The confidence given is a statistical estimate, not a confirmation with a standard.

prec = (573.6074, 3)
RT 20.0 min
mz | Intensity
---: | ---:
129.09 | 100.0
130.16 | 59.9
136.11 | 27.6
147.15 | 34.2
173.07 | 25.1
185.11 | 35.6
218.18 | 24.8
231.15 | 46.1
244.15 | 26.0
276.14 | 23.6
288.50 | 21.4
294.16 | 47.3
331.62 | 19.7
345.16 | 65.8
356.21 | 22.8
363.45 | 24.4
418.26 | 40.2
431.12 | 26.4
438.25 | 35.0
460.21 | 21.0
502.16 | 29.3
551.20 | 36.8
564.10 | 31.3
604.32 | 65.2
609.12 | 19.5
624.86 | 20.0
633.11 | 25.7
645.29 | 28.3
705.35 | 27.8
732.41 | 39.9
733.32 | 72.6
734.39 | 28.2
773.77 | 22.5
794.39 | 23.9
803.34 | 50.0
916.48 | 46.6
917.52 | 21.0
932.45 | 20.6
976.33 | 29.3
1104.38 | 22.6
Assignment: RFNWEQDQIAHM(+15.99)K
ID confidence: secure
Next best: none found
Modifications: oxidation on M12
Molecular formula: C75H111N23O22S
Calculated mass: 1717.7995 Da
Precursor error: +0.5 ppm
Intensity explained: 43%
Annotation: 147.15 (y1) | 294.16 (y2) | 502.16 (y4) | 418.26 (b3) | 604.32 (b4) | 733.32 (b5) | 976.33 (b7) | 1104.38 (b8) | 609.12 (b9(2+)) | 645.29 (b10(2+)) | 705.35 (a5) | 129.09 (a1 or y1-18) | 276.14 (a2 or y2-18) | 431.12 (y3 or b6(2+)) | 734.39 (b5 13C)

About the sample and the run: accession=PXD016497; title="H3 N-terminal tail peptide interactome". The sample originates from Xenopus laevis. Experimental condition: material: egg extract; extract: biotinylated H3.3 N-terminal tail peptide pull-down, streptavidin beads. The digestion used trypsin. The spectra come from Orbitrap Fusion, and fragmentation was by HCD. Fragment m/z values are accurate only to about 0.5.